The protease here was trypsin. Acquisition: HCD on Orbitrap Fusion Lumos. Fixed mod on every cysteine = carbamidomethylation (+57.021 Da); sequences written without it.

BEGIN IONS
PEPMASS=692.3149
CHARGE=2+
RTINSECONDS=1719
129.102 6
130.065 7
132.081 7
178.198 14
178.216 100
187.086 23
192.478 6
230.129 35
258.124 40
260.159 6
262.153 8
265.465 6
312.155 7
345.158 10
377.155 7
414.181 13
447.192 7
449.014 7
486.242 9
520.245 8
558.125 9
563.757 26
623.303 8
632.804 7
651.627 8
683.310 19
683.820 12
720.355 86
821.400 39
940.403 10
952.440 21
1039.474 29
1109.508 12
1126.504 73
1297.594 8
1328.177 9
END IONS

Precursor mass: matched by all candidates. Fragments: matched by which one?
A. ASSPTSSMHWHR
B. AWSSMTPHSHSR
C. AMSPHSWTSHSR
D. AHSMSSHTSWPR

The answer is B. Matching the b and y ions to the spectrum gives 1 for A, 12 for B, 2 for C and 0 for D.

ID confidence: very high, 99%
Marked peaks: 262.15 y2, 486.24 y4, 623.30 y5, 720.36 y6, 821.40 y7, 952.44 y8, 1039.47 y9, 520.25 y9++, 1126.50 y10, 563.76 y10++, 258.12 b2, 345.16 b3, 414.18 b4-H2O, 230.13 a2, 683.31 p-H2O++